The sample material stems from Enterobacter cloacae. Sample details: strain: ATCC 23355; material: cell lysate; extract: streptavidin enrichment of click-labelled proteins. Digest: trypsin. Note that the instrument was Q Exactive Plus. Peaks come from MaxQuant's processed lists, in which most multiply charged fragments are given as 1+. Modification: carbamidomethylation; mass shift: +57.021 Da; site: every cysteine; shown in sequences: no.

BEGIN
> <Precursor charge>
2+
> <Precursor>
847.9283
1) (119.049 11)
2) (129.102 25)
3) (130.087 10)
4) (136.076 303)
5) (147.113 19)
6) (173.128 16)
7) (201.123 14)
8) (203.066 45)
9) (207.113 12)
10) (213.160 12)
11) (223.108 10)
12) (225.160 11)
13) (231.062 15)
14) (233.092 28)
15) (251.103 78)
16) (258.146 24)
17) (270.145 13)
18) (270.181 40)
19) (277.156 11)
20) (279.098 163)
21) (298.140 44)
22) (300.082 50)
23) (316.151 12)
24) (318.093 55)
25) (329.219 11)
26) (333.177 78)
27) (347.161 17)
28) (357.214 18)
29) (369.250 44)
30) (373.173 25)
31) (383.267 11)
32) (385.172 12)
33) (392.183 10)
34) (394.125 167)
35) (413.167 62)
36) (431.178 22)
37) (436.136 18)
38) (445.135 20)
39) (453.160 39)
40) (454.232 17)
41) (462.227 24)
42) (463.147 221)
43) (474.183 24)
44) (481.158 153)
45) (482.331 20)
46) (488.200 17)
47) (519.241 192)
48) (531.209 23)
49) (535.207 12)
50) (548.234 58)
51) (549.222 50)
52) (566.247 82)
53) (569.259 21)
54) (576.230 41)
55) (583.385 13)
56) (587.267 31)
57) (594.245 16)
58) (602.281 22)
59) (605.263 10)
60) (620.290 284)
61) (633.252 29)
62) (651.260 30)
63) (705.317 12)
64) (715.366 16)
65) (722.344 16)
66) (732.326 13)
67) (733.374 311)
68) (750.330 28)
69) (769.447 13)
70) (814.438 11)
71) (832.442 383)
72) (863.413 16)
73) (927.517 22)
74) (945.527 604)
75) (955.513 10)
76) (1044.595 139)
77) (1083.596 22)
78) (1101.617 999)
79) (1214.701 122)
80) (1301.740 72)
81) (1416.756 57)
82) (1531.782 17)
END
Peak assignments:
| m/z | ion |
|---|---|
| 147.113 | y1 |
| 333.177 | y3 |
| 519.241 | y5 |
| 620.290 | y6 |
| 733.374 | y7 |
| 832.442 | y8 |
| 945.527 | y9 |
| 1044.595 | y10 |
| 1101.617 | y11 |
| 1214.701 | y12 |
| 1301.740 | y13 |
| 1416.756 | y14 |
| 1531.782 | y15 |
| 279.098 | b2 |
| 394.125 | b3 |
| 481.158 | b4 |
| 594.245 | b5 |
| 651.260 | b6 |
| 750.330 | b7 |
| 863.413 | b8 |
| 129.102 | y1-H2O |
| 130.087 | y1-NH3 |
| 258.146 | y2-H2O |
| 316.151 | y3-NH3 |
| 602.281 | y6-H2O |
| 715.366 | y7-H2O |
| 814.438 | y8-H2O |
| 927.517 | y9-H2O |
| 1083.596 | y11-H2O |
| 463.147 | b4-H2O |
| 576.230 | b5-H2O |
| 633.252 | b6-H2O |
| 732.326 | b7-H2O |
| 251.103 | a2 |
| 453.160 | a4 |
| 566.247 | a5 |
| 173.128 | internal-SI-CO |
| 201.123 | internal-SI |
| 203.066 | internal-DS |
| 213.160 | internal-VI |
| 231.062 | internal-DD |
| 270.181 | internal-IGV |
| 300.082 | internal-DDS-H2O |
| 318.093 | internal-DDS |
| 357.214 | internal-SIGV |
| 369.250 | internal-GVIV |
| 373.173 | internal-DSIG |
| 383.267 | internal-IGVI |
| 431.178 | internal-DDSI |
| 136.076 | imm(Y) |
Sequence: YDDSIGVIVLTGEGEK
Probability correct: 99%
Alternatives: n/a
Formula: C74H119N17O28 | Calculated mass: 1693.8410 Da | Share of listed intensity explained: 89% | From protein: 1,4-dihydroxy-2-naphthoyl-CoA synthase (menB, A0A7H8UEQ3) | Position in protein: 65-80 | Stretches of unproven order: G12-E13, G14-E15